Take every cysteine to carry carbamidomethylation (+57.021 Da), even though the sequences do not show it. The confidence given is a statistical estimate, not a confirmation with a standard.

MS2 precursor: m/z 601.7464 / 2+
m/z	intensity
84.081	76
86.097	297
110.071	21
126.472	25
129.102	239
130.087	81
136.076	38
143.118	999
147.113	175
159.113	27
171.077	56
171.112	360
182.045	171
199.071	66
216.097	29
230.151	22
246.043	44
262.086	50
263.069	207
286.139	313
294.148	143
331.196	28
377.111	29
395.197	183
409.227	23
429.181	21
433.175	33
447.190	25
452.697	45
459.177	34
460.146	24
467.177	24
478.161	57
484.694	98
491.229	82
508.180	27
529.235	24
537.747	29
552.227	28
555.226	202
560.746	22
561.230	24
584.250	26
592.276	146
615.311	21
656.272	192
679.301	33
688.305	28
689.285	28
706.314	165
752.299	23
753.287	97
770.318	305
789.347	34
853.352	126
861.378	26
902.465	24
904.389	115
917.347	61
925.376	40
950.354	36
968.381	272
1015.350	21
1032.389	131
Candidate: GLDM[Oxidation]NTCTM[Oxidation]K
Conf.: firm, 99%
Chemical formula: C45H79N13O19S3; Calculated monoisotopic mass: 1201.4777 Da; Mass error: +0.4 ppm; Explained intensity: 79%; Precursor neutral mass: 1201.478 Da; Residues the ladder does not order: G1-L2
Annotated peaks:
m/z 143.118: a2
m/z 171.112: b2
m/z 286.139: b3
m/z 770.318: y6
m/z 86.097: L/I immonium
m/z 968.381: y8-CH4SO
m/z 129.102: y1-H2O
m/z 263.069: internal DM[Oxidation]
m/z 555.226: y4
m/z 656.272: y5
m/z 395.197: y3
m/z 147.113: y1
m/z 706.314: y6-CH4SO
m/z 592.276: y5-CH4SO
m/z 294.148: y2
m/z 853.352: y7-CH4SO
m/z 753.287: y6-NH3
m/z 491.229: y4-CH4SO
m/z 130.087: y1-NH3
m/z 84.081: K-NH3 immonium
m/z 917.347: y7
m/z 478.161: internal DM[Oxidation]NT
m/z 262.086: internal M[Oxidation]N
m/z 459.177: y7 2+
m/z 433.175: b4
m/z 377.111: internal DM[Oxidation]N
m/z 216.097: internal NT
m/z 331.196: y3-CH4SO
m/z 508.180: y8-NH3 2+
m/z 752.299: y6-H2O
m/z 230.151: y2-CH4SO
m/z 1015.350: y8-NH3

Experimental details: Taxon: Sordaria macrospora. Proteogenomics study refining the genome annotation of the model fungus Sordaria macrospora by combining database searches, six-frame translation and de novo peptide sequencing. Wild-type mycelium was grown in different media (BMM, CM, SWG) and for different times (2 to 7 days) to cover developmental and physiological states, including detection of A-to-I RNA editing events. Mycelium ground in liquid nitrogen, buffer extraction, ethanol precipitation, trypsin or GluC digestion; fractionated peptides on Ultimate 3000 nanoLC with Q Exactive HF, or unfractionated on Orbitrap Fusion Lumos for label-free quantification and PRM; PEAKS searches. The proteins had been digested by trypsin.